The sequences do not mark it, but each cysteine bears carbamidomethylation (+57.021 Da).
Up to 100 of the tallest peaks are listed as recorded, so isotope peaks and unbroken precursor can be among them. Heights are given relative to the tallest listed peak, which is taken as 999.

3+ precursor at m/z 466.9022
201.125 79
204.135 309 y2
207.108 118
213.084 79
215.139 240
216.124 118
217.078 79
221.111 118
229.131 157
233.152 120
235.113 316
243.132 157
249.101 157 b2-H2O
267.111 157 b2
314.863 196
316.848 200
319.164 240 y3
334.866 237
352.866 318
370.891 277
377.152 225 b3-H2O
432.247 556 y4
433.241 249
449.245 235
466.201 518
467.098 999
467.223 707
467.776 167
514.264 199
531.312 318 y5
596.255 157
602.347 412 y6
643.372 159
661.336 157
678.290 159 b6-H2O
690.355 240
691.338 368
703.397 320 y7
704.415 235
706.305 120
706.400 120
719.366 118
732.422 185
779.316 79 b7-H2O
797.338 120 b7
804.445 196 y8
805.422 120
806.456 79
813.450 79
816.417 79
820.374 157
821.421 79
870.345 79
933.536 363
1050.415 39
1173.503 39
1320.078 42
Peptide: HEQAETTAVLDGK 0.99
Modified residues: none
Error: +4.4 ppm
Backbone bonds with an ion: 8 of 12
Observed mass: 1397.685 Da
Residues the ladder does not order: H1-E2, Q3-E5, G12-K13

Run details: Species sampled: Oncorhynchus mykiss. Experimental condition: material: posterior intestinal mucosa; treatment: Yersinia ruckeri biotype 2 (A7959-11) bath exposure; time: 3 days post exposure; extract: FASP tryptic digest. The protease used was trypsin. What were the spectra measured on? TripleTOF 5600.